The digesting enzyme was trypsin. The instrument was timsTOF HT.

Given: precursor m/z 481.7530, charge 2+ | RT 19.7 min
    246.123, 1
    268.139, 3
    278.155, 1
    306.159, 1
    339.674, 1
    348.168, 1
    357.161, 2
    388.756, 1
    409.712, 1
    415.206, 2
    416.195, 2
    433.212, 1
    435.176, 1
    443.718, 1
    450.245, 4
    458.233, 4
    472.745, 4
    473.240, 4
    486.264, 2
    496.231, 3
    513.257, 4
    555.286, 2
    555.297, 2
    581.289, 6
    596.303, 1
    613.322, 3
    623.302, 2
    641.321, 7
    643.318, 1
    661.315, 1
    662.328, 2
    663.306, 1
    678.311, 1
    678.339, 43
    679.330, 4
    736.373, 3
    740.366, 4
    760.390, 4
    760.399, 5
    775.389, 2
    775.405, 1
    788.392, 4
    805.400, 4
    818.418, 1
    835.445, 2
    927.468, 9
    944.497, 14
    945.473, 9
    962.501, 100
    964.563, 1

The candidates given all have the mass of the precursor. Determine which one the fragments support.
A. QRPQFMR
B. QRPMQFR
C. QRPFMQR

B (QRPMQFR). Counting the matched b and y ions gives 5 for A, 7 for B and 4 for C.

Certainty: 99%
Peak identities: 268.139 -> b2-NH3; 339.674 -> y5^2; 357.161 -> internal PMQ; 450.245 -> y3; 472.745 -> precursor-H2O^2; 473.240 -> precursor-NH3^2; 496.231 -> b4-NH3; 513.257 -> b4; 581.289 -> y4; 613.322 -> a5; 623.302 -> b5-H2O; 641.321 -> b5; 661.315 -> y5-NH3; 678.339 -> y5; 760.390 -> a6; 788.392 -> b6; 962.501 -> precursor